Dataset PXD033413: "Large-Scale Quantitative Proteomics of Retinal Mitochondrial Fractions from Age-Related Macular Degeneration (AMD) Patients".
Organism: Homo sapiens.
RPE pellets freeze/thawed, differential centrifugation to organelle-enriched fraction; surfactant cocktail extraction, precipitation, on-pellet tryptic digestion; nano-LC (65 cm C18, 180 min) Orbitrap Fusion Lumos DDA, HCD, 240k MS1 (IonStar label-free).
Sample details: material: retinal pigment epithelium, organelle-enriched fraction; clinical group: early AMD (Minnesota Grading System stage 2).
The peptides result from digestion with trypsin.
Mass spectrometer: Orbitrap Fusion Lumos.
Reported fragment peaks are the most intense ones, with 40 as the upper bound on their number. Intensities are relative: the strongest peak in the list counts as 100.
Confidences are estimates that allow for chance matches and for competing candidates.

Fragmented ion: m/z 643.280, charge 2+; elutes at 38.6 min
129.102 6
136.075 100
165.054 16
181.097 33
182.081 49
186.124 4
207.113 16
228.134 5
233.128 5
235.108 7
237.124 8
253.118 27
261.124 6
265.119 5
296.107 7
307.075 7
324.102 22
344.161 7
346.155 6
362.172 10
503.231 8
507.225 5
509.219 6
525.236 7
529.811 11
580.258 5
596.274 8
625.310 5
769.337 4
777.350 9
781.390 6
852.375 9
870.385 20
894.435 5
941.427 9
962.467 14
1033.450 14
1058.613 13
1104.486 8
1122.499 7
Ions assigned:
y1 182.081
y2 253.118
y6 777.350
y8 962.467
y9 1122.499
b2 324.102
b4 509.219
b6 769.337
b7 870.385
b8 1033.450
b9 1104.486
y2-H2O 235.108
b7-H2O 852.375
a2 296.107
GK internal 186.124
PY-CO internal 233.128
YT-CO internal 237.124
PY internal 261.124
YT internal 265.119
PYT-H2O internal 344.161
C[Carbamidomethyl]GK internal 346.155
PYT internal 362.172
PYTY internal 525.236
PYTYA internal 596.274
imm Y 136.075
Putative peptide: YC[Carbamidomethyl]GKPYTYAY [99%]
Chemical formula: C61H80N12O17S
Matched intensity: 72%
Bonds covered: 7 of 9
Species: Homo sapiens
Precursor neutral mass: 1284.545 Da
Peptide ends: one end was not made by the enzyme
Residues whose order the peaks leave open: G3-K4, P5-Y6